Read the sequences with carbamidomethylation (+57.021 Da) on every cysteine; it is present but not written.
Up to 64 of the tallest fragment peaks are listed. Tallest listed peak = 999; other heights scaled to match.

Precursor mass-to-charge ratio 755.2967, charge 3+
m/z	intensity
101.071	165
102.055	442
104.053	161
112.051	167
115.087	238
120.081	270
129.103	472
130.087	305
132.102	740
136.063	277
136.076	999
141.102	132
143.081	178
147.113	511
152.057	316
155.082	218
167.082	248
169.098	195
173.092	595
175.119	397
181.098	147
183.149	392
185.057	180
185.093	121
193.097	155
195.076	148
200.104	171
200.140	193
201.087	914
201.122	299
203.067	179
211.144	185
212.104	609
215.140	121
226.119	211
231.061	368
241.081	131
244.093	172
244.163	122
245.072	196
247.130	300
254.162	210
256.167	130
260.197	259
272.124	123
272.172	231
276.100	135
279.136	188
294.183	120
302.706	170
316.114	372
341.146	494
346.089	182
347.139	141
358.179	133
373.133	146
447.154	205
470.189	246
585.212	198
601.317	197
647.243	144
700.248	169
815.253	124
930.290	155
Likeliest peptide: AEMDEAAQM[+15.9949]PLPNEEDDDDL (90%)
Theoretical neutral mass: 2262.8780 Da
Error: -4.3 ppm
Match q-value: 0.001
Protein's organism: Neurospora crassa
Observed mass: 2262.868 Da
Order not shown by the fragments: A1-E2, M3-D4, E5-D18
Marked peaks: {"101.071": "immonium Q", "102.055": "immonium E", "104.053": "immonium M", "132.102": "y1", "173.092": "a2", "201.087": "b2", "247.130": "y2", "447.154": "b4"}

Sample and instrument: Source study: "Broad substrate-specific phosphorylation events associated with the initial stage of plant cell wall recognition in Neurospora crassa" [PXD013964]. The analysed material came from Neurospora crassa. Sample conditions: strain: FGSC 2489; genotype: wild type; medium: Vogel's salts, pre-grown on 2% sucrose; treatment: glucomannodextrins; dose: 2 mM; time: 2 minute; extract: IMAC phosphopeptide enrichment. Protease for the digest: trypsin. The measurements were made on Q Exactive.